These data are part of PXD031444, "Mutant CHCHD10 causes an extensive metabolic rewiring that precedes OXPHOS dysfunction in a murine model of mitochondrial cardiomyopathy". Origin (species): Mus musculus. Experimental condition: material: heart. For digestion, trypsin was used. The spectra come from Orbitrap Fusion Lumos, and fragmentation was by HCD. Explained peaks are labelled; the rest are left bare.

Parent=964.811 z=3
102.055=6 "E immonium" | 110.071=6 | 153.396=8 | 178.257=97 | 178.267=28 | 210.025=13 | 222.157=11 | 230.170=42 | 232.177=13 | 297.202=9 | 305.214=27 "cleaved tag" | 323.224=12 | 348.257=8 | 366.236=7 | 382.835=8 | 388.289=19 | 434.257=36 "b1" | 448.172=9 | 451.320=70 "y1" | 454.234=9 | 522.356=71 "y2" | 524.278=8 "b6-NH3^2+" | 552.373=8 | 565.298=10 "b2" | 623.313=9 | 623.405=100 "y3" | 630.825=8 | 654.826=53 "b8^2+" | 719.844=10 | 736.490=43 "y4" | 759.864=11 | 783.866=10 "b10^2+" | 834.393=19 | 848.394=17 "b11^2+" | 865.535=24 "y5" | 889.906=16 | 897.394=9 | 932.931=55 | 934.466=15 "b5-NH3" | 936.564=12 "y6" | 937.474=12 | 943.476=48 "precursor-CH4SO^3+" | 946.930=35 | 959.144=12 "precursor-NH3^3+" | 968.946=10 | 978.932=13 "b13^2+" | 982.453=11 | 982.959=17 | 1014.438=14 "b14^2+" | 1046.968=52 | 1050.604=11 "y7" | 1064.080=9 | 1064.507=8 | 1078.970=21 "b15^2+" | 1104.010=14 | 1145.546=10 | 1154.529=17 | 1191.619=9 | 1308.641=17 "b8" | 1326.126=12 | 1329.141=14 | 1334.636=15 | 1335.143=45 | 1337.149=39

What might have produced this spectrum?
[TMTpro]-EMTERLEDEEEM[Oxidation]NAELTAK[TMTpro] (confidence 0.99)

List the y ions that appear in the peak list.
y1, y2, y3, y4, y5, y6 and y7.

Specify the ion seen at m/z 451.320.
Identity of m/z 451.320: y1 - the last residue (K), charge 1+.